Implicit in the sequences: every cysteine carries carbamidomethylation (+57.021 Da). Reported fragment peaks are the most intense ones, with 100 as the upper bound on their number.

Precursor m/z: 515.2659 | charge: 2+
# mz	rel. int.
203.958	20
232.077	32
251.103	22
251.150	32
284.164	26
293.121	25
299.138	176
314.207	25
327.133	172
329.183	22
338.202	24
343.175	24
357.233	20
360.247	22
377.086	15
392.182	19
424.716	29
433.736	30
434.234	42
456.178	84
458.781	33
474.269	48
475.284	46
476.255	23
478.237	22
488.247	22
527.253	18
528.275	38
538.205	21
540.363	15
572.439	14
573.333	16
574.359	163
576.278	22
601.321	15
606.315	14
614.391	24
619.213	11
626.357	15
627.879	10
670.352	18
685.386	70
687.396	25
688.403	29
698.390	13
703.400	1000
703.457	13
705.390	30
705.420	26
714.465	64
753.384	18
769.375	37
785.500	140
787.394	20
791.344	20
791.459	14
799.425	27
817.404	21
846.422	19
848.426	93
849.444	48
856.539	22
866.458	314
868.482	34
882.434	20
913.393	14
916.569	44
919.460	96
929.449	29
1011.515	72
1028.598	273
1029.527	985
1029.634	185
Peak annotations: 475.284: y3 +K[hydroxyisobutyryl]NK | 574.359: y4 +V | 703.400: y5 +E | 866.458: y6 +Y | 433.736: y6^2 | 327.133: b2 +YY | 456.178: b3 +E | 769.375: b5 +VK[hydroxyisobutyryl] | 685.386: y5-H2O | 849.444: y6-NH3 | 299.138: a2 | 1029.527: precursor | 314.207: VK[hydroxyisobutyryl] internal | 329.183: K[hydroxyisobutyryl]N internal | 392.182: YEV internal | 606.315: YEVK[hydroxyisobutyryl] internal
Rank 1: YYEVK[hydroxyisobutyryl]NK
Confidence: tentative, 55%
Other contenders: YYEVKNK[hydroxyisobutyryl] - doubtful, 35%
Positional isomers that this scan does not fully resolve.
Species: Mus musculus
Precursor neutral mass: 1028.517 Da

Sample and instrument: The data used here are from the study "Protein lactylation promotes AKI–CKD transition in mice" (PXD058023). Taxonomy: Mus musculus. Sample details: material: kidney. The digestion used trypsin. The experiment used timsTOF Pro as its mass spectrometer. Multiply charged fragments may be listed at their singly charged m/z, since the data were charge-deconvoluted.